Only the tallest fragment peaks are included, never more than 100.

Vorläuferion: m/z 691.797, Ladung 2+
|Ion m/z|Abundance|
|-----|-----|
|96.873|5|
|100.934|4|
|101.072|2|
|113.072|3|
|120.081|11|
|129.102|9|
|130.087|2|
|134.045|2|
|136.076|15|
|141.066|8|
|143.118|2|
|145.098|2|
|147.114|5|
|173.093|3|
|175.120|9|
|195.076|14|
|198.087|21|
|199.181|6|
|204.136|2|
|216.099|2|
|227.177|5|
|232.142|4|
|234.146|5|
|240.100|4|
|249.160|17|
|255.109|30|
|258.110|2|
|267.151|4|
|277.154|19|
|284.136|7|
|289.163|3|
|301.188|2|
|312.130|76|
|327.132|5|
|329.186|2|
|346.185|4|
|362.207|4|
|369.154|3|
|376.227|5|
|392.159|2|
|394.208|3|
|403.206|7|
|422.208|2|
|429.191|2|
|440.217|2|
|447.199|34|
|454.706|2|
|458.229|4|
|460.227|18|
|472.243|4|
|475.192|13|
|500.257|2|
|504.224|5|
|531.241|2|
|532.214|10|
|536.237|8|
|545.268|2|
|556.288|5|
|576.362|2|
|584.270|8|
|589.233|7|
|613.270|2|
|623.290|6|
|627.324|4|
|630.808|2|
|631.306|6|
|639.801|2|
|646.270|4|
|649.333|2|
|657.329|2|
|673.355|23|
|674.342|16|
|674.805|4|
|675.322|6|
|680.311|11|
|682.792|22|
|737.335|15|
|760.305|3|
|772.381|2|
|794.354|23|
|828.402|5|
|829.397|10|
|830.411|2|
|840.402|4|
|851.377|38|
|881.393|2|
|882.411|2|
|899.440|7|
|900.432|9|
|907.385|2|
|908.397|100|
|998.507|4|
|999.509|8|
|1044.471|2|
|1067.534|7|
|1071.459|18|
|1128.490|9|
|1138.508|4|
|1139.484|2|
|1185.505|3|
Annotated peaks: 113.072: a2, 136.076: imm. Y, 141.066: b2, 175.120: y1, 198.087: b3, 232.142: y2, 255.109: b4, 284.136: a5, 289.163: y3, 312.130: b5, 346.185: y4, 403.206: y5, 447.199: a6, 454.706: y12++, 460.227: y6, 475.192: b6, 504.224: a7, 532.214: b7, 536.237: y13++, 589.233: b8, 623.290: y7, 680.311: y8, 682.792: prec-H2O++, 737.335: y9, 760.305: b11, 794.354: y10, 851.377: y11, 908.397: y12, 1071.459: y13, 1128.490: y14, 1185.505: y15
Sequences that fit:
  [Delta:H(2)C(2)]-GGGGGYGGGGGYGGGGGR - very likely
Modifications: an acetaldehyde adduct on the N-terminus
Bond coverage: 16 of 17
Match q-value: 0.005
Neutral mass: 1381.579 Da
Order not shown by the fragments: G1-G2

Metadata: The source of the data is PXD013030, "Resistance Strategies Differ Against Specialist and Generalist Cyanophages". Recorded for this sample: organism: Synechococcus; treatment: cyanophage infection. The protein sample was treated with trypsin for digestion. MS instrument: Q Exactive | fragmentation: HCD.